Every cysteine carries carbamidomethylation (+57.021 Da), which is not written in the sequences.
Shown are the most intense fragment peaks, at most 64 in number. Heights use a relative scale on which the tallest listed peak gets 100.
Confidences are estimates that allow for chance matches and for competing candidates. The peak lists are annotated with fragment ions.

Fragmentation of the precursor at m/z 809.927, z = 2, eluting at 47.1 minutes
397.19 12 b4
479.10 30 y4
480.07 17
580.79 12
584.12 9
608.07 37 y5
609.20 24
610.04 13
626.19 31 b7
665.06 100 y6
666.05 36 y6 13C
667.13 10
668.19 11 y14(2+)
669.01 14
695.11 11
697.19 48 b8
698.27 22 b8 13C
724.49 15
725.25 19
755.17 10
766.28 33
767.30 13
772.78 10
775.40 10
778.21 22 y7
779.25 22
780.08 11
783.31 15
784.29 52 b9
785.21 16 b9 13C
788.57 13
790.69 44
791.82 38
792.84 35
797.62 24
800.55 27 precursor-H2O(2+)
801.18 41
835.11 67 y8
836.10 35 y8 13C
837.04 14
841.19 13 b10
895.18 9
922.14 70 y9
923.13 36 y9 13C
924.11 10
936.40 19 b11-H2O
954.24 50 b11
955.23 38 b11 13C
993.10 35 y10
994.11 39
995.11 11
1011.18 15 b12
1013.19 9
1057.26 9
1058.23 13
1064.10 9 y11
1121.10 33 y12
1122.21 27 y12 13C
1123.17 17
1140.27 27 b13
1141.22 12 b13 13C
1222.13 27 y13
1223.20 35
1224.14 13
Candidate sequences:
1) VALITGAASGIGECTAK [99%]
PTMs: only the fixed ones | Molecular formula: C68H119N19O24S | Matched intensity: 60% | Cleavages seen: 11 of 16 | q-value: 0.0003 | Residues whose order the peaks leave open: V1-L3, C14-K17

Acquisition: The protease used was trypsin. Note that fragmentation was by CID. Fragments were measured at unit resolution, so match them within 0.5 m/z.